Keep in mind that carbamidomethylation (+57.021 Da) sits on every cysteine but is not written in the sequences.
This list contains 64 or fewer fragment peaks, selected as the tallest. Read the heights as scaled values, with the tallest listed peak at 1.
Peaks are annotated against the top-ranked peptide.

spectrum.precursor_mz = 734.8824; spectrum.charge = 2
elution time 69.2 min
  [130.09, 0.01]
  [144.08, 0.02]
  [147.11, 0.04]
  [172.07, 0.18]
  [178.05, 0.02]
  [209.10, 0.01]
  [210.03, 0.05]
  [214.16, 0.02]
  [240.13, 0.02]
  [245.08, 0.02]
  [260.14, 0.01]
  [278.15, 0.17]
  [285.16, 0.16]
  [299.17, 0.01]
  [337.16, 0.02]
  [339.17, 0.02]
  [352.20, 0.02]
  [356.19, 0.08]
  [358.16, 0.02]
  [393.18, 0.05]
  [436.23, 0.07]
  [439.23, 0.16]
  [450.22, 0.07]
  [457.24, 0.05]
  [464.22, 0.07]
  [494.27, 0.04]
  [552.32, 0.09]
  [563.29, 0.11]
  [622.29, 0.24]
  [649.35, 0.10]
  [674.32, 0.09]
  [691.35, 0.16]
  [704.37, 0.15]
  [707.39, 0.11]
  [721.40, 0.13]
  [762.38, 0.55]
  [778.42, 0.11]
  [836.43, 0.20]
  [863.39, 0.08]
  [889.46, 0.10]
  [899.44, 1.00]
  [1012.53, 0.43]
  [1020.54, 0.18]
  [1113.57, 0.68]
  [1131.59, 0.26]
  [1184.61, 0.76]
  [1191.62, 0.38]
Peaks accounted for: 147.11 y1, 278.15 y2, 393.18 y3, 464.22 y4, 563.29 y5, 691.35 y6, 762.38 y7, 899.44 y8, 450.22 y8^2, 1012.53 y9, 1113.57 y10, 1184.61 y11, 649.35 y12^2, 172.07 b1, 285.16 b2, 356.19 b3, 457.24 b4, 707.39 b6, 778.42 b7, 1191.62 b11, 130.09 y1-NH3, 260.14 y2-H2O, 674.32 y6-NH3, 339.17 b3-NH3, 439.23 b4-H2O, 552.32 b5-H2O, 889.46 b8-NH3, 494.27 b9-H2O^2, 144.08 a1, 209.10 int. HA, 299.17 int. AQV, 337.16 int. HAQ, 352.20 int. TLH, 436.23 int. HAQV
Hits:
* [+43.0058]-QIATLHAQVADMK [fairly confident, 90%]
Modified residues: carbamylation on the N-terminus
Precursor mass error: -0.1 ppm
Matched intensity: 81%
Backbone bonds with an ion: 12 of 12
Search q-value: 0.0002
From protein: Myosin-9 (MYH9, P35579)
Residues: 1358-1370
Observed mass: 1467.750 Da

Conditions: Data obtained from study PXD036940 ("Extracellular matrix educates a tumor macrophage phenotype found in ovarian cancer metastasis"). The biological material was derived from Homo sapiens. Conditions of this sample: clinical group: ovarian cancer metastasis; extract: ECM enrichment, urea solubilization, trypsin digest. The digesting enzyme was trypsin. MS used: Q Exactive.